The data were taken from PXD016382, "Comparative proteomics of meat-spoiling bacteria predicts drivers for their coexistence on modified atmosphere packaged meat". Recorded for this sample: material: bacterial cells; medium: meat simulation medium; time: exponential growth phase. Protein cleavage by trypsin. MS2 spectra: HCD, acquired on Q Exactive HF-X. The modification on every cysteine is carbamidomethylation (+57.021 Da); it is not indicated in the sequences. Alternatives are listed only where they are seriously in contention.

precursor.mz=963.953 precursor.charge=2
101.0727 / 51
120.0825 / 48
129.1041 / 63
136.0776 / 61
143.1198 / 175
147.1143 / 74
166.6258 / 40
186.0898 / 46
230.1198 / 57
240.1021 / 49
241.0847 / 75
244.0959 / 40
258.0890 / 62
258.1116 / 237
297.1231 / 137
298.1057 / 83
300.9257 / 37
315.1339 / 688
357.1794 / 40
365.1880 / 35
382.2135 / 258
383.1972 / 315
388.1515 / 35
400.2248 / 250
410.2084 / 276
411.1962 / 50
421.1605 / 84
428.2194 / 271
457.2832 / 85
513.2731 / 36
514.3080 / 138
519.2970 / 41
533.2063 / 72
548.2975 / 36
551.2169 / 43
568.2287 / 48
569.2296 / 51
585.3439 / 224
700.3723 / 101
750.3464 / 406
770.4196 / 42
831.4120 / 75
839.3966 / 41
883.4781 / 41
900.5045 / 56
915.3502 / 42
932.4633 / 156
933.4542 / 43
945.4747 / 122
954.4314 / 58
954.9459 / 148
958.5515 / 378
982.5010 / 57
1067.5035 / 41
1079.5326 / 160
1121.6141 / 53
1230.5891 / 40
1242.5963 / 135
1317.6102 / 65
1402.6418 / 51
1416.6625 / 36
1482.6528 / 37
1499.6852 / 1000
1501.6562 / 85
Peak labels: 147.1143 = y1 | 457.2832 = y4 | 514.3080 = y5 | 585.3439 = y6 | 700.3723 = y7 | 831.4120 = y8 | 932.4633 = y9 | 1079.5326 = y10 | 1242.5963 = y11 | 1402.6418 = y12 | 1499.6852 = y13 | 750.3464 = y13++ | 258.1116 = b2 | 315.1339 = b3 | 428.2194 = b4 | 129.1041 = y1-H2O | 1482.6528 = y13-NH3 | 240.1021 = b2-H2O | 241.0847 = b2-NH3 | 297.1231 = b3-H2O | 298.1057 = b3-NH3 | 410.2084 = b4-H2O | 411.1962 = b4-NH3 | 101.0727 = a1 | 230.1198 = a2 | 400.2248 = a4 | 954.9459 = parent-H2O++ | 244.0959 = internal DAG | 421.1605 = internal PCY | 568.2287 = internal PCYF | 120.0825 = imm. F | 136.0776 = imm. Y
Sequence: QEGIPCYFTMDAGPNVK
Conf.: secure
Other candidates: -
Modifications: only the fixed ones
Formula: C84H127N21O27S2
Calculated monoisotopic mass: 1925.8652 Da
Cleavages seen: 13 of 16
From protein: diphosphomevalonate decarboxylase (mvaD, A0AAW9K9M8)
Position in protein: 272-288